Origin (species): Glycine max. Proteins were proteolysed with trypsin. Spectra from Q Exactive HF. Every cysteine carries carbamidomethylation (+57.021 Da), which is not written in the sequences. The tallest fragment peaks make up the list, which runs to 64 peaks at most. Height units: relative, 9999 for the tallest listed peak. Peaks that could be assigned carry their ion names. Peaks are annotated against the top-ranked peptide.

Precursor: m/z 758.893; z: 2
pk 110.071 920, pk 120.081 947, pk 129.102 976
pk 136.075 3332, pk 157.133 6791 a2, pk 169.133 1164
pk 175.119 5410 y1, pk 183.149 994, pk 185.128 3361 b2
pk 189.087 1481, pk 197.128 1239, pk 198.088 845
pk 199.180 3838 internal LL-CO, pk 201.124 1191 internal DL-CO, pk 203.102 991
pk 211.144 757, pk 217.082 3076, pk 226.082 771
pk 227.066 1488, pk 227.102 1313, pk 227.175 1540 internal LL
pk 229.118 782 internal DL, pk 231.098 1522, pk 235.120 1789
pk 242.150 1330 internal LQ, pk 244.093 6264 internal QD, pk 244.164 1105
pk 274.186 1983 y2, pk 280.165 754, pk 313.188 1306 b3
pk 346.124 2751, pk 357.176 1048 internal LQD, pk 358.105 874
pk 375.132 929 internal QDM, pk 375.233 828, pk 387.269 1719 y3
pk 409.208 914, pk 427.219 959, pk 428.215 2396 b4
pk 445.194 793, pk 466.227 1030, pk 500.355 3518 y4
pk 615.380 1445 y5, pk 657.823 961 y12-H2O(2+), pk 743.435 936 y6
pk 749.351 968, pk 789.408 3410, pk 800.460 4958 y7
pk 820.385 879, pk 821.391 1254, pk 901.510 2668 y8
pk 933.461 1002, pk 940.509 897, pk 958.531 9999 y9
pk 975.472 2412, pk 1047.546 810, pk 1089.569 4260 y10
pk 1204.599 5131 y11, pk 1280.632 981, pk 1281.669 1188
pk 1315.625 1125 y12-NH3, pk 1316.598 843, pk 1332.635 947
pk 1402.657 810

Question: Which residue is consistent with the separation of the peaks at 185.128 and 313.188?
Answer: The peaks are 128.060 apart, matching glutamine (Q) with residue mass 128.059.

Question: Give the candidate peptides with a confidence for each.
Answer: ALQDMGTGQDLLVR
Probability: 0.99

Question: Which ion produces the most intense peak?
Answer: At m/z 958.531 the ion is y9, which denotes the last 9 residues (GTGQDLLVR), charge 1+.

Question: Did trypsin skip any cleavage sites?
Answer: Count: 0.

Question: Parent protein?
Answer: Uncharacterized protein (LOC100795565, A0A0R0J7G8), residues 52 to 65; it is shared, with other genes numbering 1.